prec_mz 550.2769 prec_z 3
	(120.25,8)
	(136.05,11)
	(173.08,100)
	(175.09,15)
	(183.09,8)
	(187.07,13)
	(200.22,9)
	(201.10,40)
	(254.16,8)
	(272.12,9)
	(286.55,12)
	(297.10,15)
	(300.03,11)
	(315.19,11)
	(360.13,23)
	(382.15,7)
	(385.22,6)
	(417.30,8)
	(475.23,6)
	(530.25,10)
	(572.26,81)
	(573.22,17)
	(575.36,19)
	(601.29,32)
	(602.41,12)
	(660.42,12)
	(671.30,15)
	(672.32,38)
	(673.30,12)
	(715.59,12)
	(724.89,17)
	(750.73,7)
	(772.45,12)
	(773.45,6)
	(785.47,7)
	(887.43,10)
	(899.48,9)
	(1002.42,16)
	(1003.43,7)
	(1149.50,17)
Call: SLEGIFDDTVPDGKR
Confidence: 99%
Modified residues: none
Molecular formula: C71H113N19O26
Monoisotopic mass: 1647.8104 Da
Precursor error: -0.9 ppm
Backbone bonds with an ion: 10 of 14
Protein match: Rho guanine nucleotide exchange factor TIAM1 (Tiam1, Q60610)
Protein's organism: Mus musculus
Order not shown by the fragments: S1-L2, G4-I5, D8-T9, G13-K14
Peak assignments: 175.09 y1 +R; 360.13 y3 +GK; 475.23 y4 +D; 572.26 y5 +P; 286.55 y5^2; 671.30 y6 +V; 887.43 y8 +DT; 1002.42 y9 +D; 1149.50 y10 +F; 575.36 y10^2; 660.42 y12^2 +GI; 724.89 y13^2 +E; 201.10 b2 +SL; 382.15 b7^2; 183.09 b2-H2O; 530.25 b10-H2O^2; 173.08 a2; 772.45 y7 or y14-H2O^2; 573.22 y5 isotope; 1003.43 y9 isotope

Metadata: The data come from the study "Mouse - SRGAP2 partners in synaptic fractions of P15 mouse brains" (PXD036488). Taxonomy: Mus musculus. Recorded for this sample: strain: Swiss; material: brain synaptic membrane fraction; time: postnatal day 15; extract: co-immunoprecipitation, on-bead tryptic digest. Enzymatic digestion was performed using trypsin. Data were collected with HCD fragmentation on Orbitrap Fusion. Fragment m/z values are accurate only to about 0.5.